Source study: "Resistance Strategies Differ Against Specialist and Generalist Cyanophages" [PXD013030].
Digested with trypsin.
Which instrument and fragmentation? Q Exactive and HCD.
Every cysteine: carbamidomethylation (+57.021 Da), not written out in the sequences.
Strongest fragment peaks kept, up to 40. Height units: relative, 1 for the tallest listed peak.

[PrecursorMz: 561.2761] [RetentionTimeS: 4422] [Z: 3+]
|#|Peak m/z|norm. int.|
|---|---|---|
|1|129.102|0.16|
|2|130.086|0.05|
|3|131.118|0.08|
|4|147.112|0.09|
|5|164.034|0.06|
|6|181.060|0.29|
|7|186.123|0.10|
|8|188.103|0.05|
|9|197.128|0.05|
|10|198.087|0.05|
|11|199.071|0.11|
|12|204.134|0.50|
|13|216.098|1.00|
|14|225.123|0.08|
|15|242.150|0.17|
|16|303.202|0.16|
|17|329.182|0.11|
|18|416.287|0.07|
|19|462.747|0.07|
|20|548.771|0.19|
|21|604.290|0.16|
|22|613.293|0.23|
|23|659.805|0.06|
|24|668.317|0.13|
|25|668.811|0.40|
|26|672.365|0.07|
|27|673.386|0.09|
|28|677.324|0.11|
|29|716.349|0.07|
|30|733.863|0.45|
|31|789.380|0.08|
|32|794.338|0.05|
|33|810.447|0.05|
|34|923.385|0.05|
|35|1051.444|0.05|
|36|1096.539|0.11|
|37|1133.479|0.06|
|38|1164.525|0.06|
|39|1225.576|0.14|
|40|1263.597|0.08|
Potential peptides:
#1 SQLQEGDNHQELVGK (confidence 0.99)
PTMs: none | Formula: C69H112N22O27 | Matched intensity: 81% | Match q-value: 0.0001 | Precursor neutral mass: 1680.806 Da | Order not shown by the fragments: S1-Q2, G6-D7, Q10-E11
What each peak is: y1 +K 147.11, y2 +G 204.13, y3 +V 303.20, y4 +L 416.29, y6 +QE 673.39, y7 +H 810.45, y8 2+ +N 462.75, y10 +GD 1096.54, y10 2+ 548.77, y11 +E 1225.58, y11 2+ 613.29, y12 2+ +Q 677.32, y13 2+ +L 733.86, b2 +SQ 216.10, b3 +L 329.18, y1-H2O 129.10, y1-NH3 130.09, y2-H2O 186.12, y11-H2O 2+ 604.29, y12-H2O 2+ 668.32, y12-NH3 2+ 668.81, y14-NH3 2+ 789.38, b2-H2O 198.09, b2-NH3 199.07, a2 188.10, int(QL) 242.15